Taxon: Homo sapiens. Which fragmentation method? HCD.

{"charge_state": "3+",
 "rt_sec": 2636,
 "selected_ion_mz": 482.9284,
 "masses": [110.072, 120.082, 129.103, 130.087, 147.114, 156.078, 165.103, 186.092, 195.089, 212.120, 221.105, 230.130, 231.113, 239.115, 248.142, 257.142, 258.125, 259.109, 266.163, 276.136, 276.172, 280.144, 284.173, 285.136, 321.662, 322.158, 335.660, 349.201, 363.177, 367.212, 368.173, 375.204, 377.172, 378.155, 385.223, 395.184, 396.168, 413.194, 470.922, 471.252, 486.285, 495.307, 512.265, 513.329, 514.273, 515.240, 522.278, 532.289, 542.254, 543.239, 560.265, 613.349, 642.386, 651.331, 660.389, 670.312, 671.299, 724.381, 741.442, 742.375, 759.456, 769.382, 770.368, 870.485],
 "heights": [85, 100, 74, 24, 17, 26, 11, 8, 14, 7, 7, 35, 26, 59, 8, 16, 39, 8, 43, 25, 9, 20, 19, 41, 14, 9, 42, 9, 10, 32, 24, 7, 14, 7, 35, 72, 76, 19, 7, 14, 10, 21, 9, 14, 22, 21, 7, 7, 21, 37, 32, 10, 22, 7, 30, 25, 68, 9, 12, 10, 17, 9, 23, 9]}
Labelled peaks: 147.11 is y1 +K | 284.17 is y2 +H | 385.22 is y3 +T | 660.39 is y5 +FK | 759.46 is y6 +V | 276.14 is b2 +QF | 413.19 is b3 +H | 560.27 is b4 +F | 129.10 is y1-H2O | 130.09 is y1-NH3 | 266.16 is y2-H2O | 367.21 is y3-H2O | 495.31 is y4-H2O | 741.44 is y6-H2O | 870.49 is y7-NH3 | 258.13 is b2-H2O | 259.11 is b2-NH3 | 395.18 is b3-H2O | 396.17 is b3-NH3 | 542.25 is b4-H2O | 543.24 is b4-NH3 | 670.31 is b5-H2O | 671.30 is b5-NH3 | 335.66 is b5-H2O++ | 769.38 is b6-H2O | 770.37 is b6-NH3 | 248.14 is a2 | 221.11 is internal-TH-H2O | 239.12 is internal-TH | 257.14 is internal-FH-CO | 276.17 is internal-FK | 285.14 is internal-FH | 375.20 is internal-FQV | 512.27 is internal-HFQV | 522.28 is internal-FQVF | 110.07 is imm. H | 120.08 is imm. F
Possible identities:
1. QFHFQVFKTHK (confidence 99%)
Modified residues: none; Formula: C70H99N19O15; Bond coverage: 8 of 10; Protein's organism: Homo sapiens; Neutral mass: 1445.763 Da; Residues the ladder does not order: Q1-F2, F7-K8